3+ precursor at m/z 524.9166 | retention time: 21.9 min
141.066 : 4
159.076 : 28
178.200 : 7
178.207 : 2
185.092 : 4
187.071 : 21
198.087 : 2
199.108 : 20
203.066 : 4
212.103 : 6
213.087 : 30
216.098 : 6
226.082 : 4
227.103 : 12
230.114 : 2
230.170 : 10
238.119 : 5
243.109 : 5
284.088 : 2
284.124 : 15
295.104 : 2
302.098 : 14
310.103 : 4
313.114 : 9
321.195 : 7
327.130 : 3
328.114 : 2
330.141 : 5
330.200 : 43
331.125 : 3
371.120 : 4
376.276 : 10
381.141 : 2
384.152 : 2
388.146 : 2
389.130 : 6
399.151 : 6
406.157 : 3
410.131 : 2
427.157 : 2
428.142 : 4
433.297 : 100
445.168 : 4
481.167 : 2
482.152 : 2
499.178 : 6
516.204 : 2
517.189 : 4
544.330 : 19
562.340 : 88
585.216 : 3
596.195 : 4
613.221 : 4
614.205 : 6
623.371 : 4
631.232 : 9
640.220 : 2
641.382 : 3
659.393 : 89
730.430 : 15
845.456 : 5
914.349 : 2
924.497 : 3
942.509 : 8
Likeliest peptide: DADSQNPDAPEGK[+229.1629]
Probability correct: 99%
Other contenders: none
PTMs: a TMT 6/10/11-plex tag on K13
Molecular formula: C61[13C]4H102N17[15N]O27
Mass error: +0.8 ppm
Backbone bonds with an ion: 11 of 12
Taxon: Mus musculus
Assigned peaks: {"433.297": "y2", "659.393": "y4", "562.340": "y3", "330.200": "y4++", "213.087": "int. PD", "159.076": "a2", "187.071": "b2", "199.108": "int. PE-CO", "544.330": "y3-H2O", "730.430": "y5", "284.124": "int. PDA", "302.098": "b3", "227.103": "int. PE", "230.170": "cleaved tag", "376.276": "y1", "313.114": "int. DSQ-H2O", "631.232": "b6", "942.509": "y7", "321.195": "y4-H2O++", "614.205": "b6-NH3", "499.178": "b5-H2O", "216.098": "int. SQ", "389.130": "b4", "212.103": "int. NP", "243.109": "int. QN", "845.456": "y6", "330.141": "int. SQN", "517.189": "b5", "185.092": "int. PD-CO", "371.120": "b4-H2O", "445.168": "int. DSQN", "203.066": "int. DS", "613.221": "b6-H2O", "327.130": "int. NPD", "331.125": "int. DSQ", "641.382": "y4-H2O", "924.497": "y7-H2O", "198.087": "int. SQ-H2O", "914.349": "b9", "284.088": "b3-H2O"}

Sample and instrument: The specimen is from Mus musculus. Recorded for this sample: run type: fraction series; material: liver; genotype: Hlcs floxed; time: 24 h fasted; tmt mix: eGFP-injected control and iCre-injected Hlcs liver knockout; fraction: 9. Digestion of the proteins employed trypsin. MS/MS on Orbitrap Fusion Lumos, fragmentation by HCD.